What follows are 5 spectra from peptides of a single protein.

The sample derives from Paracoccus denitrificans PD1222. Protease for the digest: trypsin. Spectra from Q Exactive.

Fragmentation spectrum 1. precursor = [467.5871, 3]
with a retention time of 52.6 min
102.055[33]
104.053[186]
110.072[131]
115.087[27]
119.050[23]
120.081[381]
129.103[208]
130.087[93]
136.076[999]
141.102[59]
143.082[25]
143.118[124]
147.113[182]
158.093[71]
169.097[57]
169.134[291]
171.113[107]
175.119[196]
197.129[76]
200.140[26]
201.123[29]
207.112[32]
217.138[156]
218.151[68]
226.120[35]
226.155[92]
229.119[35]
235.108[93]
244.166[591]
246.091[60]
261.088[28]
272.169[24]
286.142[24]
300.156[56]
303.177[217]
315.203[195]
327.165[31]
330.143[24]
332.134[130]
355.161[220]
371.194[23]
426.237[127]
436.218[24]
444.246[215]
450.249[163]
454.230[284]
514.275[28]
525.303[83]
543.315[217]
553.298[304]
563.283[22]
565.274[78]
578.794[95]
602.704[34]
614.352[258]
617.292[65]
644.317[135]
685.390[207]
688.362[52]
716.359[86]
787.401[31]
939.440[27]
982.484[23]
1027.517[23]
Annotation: 147.113 = y1, 244.166 = y2, 315.203 = y3, 444.246 = y4, 543.315 = y5, 614.352 = y6, 685.390 = y7, 197.129 = b2, 454.230 = b5, 553.298 = b6, 716.359 = b7, 787.401 = b8, 129.103 = y1-H2O, 130.087 = y1-NH3, 226.155 = y2-H2O, 426.237 = y4-H2O, 525.303 = y5-H2O, 436.218 = b5-H2O, 169.134 = a2, 115.087 = int(AA-CO), 141.102 = int(PA-CO), 143.082 = int(AA), 143.118 = int(AV-CO), 169.097 = int(PA), 171.113 = int(AV), 201.123 = int(EV-CO), 207.112 = int(YA-CO), 226.120 = int(PAG), 229.119 = int(EV), 235.108 = int(YA), 286.142 = int(GEV), 300.156 = int(AVE), 355.161 = int(PAGE), 371.194 = int(AAVE), 617.292 = int(PAGEVY), 102.055 = immonium E, 136.076 = immonium Y
Peptide candidates: {"VPAGEVYAAVEAPK": "99%"}

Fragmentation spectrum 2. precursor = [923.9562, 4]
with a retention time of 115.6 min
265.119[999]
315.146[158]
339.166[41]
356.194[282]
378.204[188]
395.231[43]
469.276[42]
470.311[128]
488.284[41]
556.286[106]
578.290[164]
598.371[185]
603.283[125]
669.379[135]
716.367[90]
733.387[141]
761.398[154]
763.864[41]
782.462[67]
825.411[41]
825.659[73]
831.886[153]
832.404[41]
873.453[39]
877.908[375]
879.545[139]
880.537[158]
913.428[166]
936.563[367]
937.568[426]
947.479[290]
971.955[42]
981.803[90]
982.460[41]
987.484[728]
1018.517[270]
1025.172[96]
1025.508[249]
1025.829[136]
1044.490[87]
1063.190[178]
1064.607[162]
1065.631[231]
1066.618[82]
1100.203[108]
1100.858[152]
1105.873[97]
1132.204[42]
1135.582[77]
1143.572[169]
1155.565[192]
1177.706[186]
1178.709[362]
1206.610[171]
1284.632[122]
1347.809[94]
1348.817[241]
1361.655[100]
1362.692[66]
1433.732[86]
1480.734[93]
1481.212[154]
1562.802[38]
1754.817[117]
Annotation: 488.284 = y4, 761.398 = y6, 947.479 = y7, 1018.517 = y8, 1155.565 = y9, 578.290 = y9++, 1284.632 = y10, 763.864 = y12++, 1754.817 = y14, 877.908 = y14++, 913.428 = y15++, 1044.490 = y17++, 1480.734 = y24++, 987.484 = y24+++, 1025.172 = y25+++, 1063.190 = y26+++, 1105.873 = y27+++, 1143.572 = y28+++, 265.119 = b2, 378.204 = b3, 733.387 = b6, 603.283 = b5-NH3, 716.367 = b6-NH3, 356.194 = int(LQN), 469.276 = int(LQNL), 1025.508 = y25+++ M+1
Peptide candidates: {"TYLQNLPYLDRLDYVAPMNQEHAWC(+57.02)LAIER": "99%"}
Probably co-isolated: AIWQGILQGPLAGAPVVR/2 at m/z 923.54, with 470.311 = y4, 556.286 = b5, 598.371 = y6, 782.462 = b7, 879.545 = y9, 936.563 = y10, 1177.706 = y12, 1347.809 = y14

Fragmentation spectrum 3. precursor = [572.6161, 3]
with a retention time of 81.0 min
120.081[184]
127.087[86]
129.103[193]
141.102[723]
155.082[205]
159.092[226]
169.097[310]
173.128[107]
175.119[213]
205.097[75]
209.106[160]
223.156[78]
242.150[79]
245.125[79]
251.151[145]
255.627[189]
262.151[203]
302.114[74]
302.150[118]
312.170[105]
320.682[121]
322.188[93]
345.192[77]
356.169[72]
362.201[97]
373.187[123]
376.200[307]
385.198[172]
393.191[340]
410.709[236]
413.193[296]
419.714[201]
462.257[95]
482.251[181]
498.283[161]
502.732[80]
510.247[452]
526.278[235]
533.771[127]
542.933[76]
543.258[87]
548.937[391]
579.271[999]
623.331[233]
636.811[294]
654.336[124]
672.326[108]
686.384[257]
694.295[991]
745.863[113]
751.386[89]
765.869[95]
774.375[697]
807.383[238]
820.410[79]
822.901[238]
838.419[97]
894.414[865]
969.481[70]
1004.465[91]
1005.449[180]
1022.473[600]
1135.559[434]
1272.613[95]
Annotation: 175.119 = y1, 262.151 = y2, 393.191 = y3, 579.271 = y4, 694.295 = y5, 807.383 = y6, 894.414 = y7, 1022.473 = y8, 1135.559 = y9, 1272.613 = y10, 636.811 = y10++, 672.326 = y11++, 745.863 = y12++, 774.375 = y13++, 822.901 = y14++, 548.937 = y14+++, 169.097 = b2, 373.187 = b4, 245.125 = y2-NH3, 1004.465 = y8-H2O, 1005.449 = y8-NH3, 502.732 = y8-H2O++, 765.869 = y13-NH3++, 141.102 = a2, 345.192 = a4, 127.087 = int(PG-CO), 155.082 = int(PG), 205.097 = int(GF), 223.156 = int(HL-CO), 242.150 = int(LQ), 251.151 = int(HL), 302.114 = int(DW), 302.150 = int(PGF), 322.188 = int(AHL), 413.193 = int(GFAH), 510.247 = int(PGFAH), 623.331 = int(PGFAHL), 120.081 = immonium F, 159.092 = immonium W
Peptide candidates: {"APGFAHLQSIDWMSR": "99%"}

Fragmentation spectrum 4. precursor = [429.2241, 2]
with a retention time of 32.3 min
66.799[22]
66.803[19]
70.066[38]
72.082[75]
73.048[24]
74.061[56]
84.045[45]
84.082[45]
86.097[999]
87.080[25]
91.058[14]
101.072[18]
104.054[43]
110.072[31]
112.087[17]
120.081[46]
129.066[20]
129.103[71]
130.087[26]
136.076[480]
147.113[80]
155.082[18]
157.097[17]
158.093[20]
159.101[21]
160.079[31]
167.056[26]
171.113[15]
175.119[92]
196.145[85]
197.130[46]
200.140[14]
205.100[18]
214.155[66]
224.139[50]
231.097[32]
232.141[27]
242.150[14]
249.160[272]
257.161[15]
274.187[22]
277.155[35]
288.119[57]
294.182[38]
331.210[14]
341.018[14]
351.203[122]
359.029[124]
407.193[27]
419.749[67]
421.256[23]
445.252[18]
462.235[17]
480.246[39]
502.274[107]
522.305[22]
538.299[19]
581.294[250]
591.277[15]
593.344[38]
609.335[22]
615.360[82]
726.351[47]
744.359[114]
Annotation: 147.113 = y1, 294.182 = y2, 351.203 = y3, 480.246 = y4, 581.294 = y5, 744.359 = y6, 277.155 = b2, 129.103 = y1-H2O, 130.087 = y1-NH3, 462.235 = y4-H2O, 726.351 = y6-H2O, 249.160 = a2, 231.097 = int(TE), 288.119 = int(TEG), 74.061 = immonium T, 84.045 = immonium E-H2O, 84.082 = immonium K-NH3, 86.097 = immonium L/I, 120.081 = immonium F, 136.076 = immonium Y
Peptide candidates: {"LYTEGFK": "99%"}
Probably co-isolated: QLLGNVGR/2 at m/z 428.75, with 175.119 = y1, 232.141 = y2, 242.150 = b2, 331.210 = y3, 445.252 = y4, 502.274 = y5, 615.360 = y6

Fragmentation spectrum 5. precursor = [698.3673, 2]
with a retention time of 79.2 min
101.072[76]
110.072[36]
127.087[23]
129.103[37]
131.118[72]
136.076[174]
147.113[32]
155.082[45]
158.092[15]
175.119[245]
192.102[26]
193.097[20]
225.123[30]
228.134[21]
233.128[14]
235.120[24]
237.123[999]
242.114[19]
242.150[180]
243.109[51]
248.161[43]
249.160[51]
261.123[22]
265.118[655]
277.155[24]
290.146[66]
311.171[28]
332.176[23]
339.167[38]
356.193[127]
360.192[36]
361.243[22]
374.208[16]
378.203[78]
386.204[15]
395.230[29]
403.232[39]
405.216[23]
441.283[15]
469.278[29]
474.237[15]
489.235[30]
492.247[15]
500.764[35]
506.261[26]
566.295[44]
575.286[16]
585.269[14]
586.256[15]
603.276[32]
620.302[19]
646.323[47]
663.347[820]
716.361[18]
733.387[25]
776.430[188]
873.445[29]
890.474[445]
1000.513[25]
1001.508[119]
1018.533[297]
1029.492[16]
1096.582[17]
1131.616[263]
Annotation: 175.119 = y1, 290.146 = y2, 403.232 = y3, 566.295 = y4, 663.347 = y5, 332.176 = y5++, 776.430 = y6, 890.474 = y7, 1018.533 = y8, 1131.616 = y9, 265.118 = b2, 378.203 = b3, 506.261 = b4, 620.302 = b5, 733.387 = b6, 158.092 = y1-NH3, 386.204 = y3-NH3, 646.323 = y5-NH3, 873.445 = y7-NH3, 1000.513 = y8-H2O, 1001.508 = y8-NH3, 500.764 = y8-H2O++, 360.192 = b3-H2O, 489.235 = b4-NH3, 603.276 = b5-NH3, 716.361 = b6-NH3, 237.123 = a2, 228.134 = int(NL), 233.128 = int(PY-CO), 242.150 = int(LQ), 243.109 = int(QN), 249.160 = int(YL-CO), 261.123 = int(PY), 277.155 = int(YL), 356.193 = int(LQN), 374.208 = int(LPY), 405.216 = int(YLQ), 469.278 = int(LQNL), 101.072 = immonium Q, 136.076 = immonium Y
Peptide candidates: {"TYLQNLPYLDR": "99%"}

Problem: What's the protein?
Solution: NADH-quinone oxidoreductase subunit D (nuoD, A1B495).

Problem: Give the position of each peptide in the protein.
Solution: TYLQNLPYLDR (75-85), TYLQNLPYLDRLDYVAPMNQEHAWCLAIER (75-104), LYTEGFK (333-339), VPAGEVYAAVEAPK (340-353), APGFAHLQSIDWMSR (375-389).

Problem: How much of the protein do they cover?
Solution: In residues: 66 of 412, or 16%.